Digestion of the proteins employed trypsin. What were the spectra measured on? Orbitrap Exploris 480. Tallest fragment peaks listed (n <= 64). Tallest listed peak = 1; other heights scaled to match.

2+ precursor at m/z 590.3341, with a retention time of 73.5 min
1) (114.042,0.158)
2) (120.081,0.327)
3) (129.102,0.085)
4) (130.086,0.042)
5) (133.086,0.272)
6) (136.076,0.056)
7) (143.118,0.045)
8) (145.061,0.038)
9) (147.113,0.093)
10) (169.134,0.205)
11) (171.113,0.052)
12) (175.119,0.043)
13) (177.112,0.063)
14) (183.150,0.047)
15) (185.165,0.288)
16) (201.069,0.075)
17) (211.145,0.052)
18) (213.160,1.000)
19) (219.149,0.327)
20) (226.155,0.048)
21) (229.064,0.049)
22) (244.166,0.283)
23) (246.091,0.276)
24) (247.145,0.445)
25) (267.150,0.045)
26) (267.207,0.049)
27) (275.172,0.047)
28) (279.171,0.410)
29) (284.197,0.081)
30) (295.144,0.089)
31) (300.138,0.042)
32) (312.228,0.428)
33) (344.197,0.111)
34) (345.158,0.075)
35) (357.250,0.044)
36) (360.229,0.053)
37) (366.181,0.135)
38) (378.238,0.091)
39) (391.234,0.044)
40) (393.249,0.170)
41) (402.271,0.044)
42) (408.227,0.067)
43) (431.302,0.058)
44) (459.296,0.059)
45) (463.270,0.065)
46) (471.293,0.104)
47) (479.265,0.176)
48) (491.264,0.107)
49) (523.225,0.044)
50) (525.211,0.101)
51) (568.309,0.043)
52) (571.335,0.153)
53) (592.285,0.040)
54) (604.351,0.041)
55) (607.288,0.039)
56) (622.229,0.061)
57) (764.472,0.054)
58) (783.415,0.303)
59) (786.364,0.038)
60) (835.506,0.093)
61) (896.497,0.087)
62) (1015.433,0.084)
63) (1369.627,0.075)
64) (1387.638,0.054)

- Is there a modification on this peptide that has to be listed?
  None.

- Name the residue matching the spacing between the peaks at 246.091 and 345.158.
  The spacing of 99.067 matches valine (V), whose residue mass is 99.068.

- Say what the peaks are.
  {"y1+ +K": 147.113, "y2+ +P": 244.166, "y3+ +I": 357.250, "y6+ +FFL": 764.472, "y7+ +A": 835.506, "b2+ +MN": 246.091, "b3+ +V": 345.158, "y1-H2O+": 129.102, "y1-NH3+": 130.086, "y2-H2O+": 226.155, "b2-NH3+": 229.064, "imm F": 120.081}

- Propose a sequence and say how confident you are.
  MNVAFFLIPK - very strong

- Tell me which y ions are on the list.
  y1, y2, y3, y6 and y7.

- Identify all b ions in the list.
  b2 and b3.